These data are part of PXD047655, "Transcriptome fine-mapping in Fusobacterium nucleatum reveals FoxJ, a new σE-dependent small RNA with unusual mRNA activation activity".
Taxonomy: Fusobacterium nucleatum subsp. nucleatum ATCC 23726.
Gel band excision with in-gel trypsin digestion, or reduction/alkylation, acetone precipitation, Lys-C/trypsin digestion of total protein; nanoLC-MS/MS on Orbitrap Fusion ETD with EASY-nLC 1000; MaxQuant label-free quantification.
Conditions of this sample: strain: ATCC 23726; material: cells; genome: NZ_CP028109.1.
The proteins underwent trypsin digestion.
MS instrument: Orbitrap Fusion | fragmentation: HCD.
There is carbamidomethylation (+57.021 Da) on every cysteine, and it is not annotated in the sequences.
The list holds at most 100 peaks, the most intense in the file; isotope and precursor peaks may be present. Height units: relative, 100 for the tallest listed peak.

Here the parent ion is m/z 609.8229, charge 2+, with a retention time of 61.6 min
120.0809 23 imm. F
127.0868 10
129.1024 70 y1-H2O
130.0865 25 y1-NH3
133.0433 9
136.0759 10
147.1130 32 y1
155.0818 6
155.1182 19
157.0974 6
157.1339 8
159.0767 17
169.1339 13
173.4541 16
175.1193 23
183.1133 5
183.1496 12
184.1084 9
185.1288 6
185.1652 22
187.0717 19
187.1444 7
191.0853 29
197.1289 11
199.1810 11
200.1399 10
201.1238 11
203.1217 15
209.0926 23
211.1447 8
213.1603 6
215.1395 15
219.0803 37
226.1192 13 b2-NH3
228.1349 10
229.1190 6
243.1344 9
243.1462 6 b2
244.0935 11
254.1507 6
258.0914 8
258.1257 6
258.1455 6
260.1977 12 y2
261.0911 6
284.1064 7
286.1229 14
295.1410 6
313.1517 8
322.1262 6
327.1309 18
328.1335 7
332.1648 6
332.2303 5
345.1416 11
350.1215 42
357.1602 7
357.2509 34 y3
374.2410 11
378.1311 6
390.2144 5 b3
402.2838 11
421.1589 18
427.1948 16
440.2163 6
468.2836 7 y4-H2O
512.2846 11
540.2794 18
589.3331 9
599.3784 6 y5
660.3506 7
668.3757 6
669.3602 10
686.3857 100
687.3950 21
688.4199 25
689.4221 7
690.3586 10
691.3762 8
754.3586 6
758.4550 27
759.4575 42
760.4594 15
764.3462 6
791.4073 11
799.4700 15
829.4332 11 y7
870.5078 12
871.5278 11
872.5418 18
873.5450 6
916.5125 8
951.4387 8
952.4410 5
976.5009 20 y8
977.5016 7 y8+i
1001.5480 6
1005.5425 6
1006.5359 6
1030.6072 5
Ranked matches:
#1 NKFDDIEPIK, highly likely, 90%
Mods: none | Chemical formula: C55H87N13O18 | Monoisotopic mass: 1217.6292 Da | Bond coverage: 6 of 9 | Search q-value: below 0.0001 | Taxon: Fusobacterium nucleatum
Likely co-fragmented peptide: DAGTIAGLDVKR, charge 2, m/z 608.34; its peaks: y1 175.1193, b2 187.0717, b3 244.0935, b4 345.1416, y3 402.2838, y7 758.4550